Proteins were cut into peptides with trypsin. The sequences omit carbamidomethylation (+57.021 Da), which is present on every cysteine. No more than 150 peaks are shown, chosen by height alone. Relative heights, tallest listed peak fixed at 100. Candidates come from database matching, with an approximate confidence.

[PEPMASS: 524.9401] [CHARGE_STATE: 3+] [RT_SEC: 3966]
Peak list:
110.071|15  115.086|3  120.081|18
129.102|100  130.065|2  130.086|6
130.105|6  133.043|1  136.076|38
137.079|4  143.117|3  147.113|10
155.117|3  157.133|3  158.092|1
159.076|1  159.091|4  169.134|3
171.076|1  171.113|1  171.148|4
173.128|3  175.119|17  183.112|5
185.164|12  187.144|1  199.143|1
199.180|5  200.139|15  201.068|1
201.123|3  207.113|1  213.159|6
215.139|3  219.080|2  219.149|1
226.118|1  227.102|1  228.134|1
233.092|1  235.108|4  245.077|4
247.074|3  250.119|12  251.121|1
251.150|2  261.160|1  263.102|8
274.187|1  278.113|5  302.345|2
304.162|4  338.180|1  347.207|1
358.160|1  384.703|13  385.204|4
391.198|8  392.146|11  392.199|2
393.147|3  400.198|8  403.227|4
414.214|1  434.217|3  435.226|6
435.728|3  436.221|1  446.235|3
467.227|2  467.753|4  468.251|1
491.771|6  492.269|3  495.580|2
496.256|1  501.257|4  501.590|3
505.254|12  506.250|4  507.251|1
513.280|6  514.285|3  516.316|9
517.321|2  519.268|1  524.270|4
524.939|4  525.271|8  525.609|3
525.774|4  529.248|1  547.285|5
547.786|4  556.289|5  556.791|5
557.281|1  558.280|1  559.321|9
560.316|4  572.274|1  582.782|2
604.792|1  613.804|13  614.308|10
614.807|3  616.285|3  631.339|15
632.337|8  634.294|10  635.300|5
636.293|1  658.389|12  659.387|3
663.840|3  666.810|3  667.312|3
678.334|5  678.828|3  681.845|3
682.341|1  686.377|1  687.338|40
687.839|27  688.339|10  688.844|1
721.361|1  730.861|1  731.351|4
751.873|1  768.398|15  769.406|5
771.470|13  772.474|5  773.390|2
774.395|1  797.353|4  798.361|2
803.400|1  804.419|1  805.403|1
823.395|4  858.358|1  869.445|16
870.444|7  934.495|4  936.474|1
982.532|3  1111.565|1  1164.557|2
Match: AKFDELTHDLVER
Confidence in the match: almost certain
PTMs: none | Calculated monoisotopic mass: 1571.7944 Da | Precursor mass error: +2.6 ppm | Matched intensity: 45% | Cleavages seen: 12 of 12
Marked peaks: 110.071 immonium H, 120.081 immonium F, 158.092 y1-NH3, 175.119 y1, 183.112 b2-NH3, 200.139 b2, 304.162 y2, 347.207 b3, 358.160 int. DEL, 384.703 y6^2, 385.204 y6^2 M+1, 391.198 int. KFD, 392.146 int. FDE, 392.199 int. KFD M+1, 393.147 int. FDE M+1, 403.227 y3, 435.226 y7^2, 435.728 y7^2 M+1, 467.227 int. LTHD, 491.771 y8^2, 492.269 y8^2 M+1, 501.257 y12^3, 501.590 y12^3 M+1, 516.316 y4, 517.321 y4 M+1, 524.939 p^3, 525.271 p^3 M+1, 525.609 p^3 M+2, 529.248 b9^2, 547.285 y9-H2O^2, 547.786 y9-H2O^2 M+1, 556.289 y9^2, 556.791 y9^2 M+1, 604.792 y10-H2O^2, 613.804 y10^2, 614.308 y10^2 M+1, 614.807 y10^2 M+2, 631.339 y5, 632.337 y5 M+1, 678.334 y11-H2O^2, 687.338 y11^2, 687.839 y11^2 M+1, 688.339 y11^2 M+2, 688.844 y11^2 M+3, 768.398 y6, 769.406 y6 M+1, 805.403 b7, 869.445 y7, 870.444 y7 M+1, 982.532 y8, 1111.565 y9
Probable co-eluting peptide: VYHLPYYEACVR, charge 3, m/z 523.92; its peaks: 274.187 y2, 400.198 b3, 434.217 y3, 505.254 y4, 513.280 b4, 634.294 y5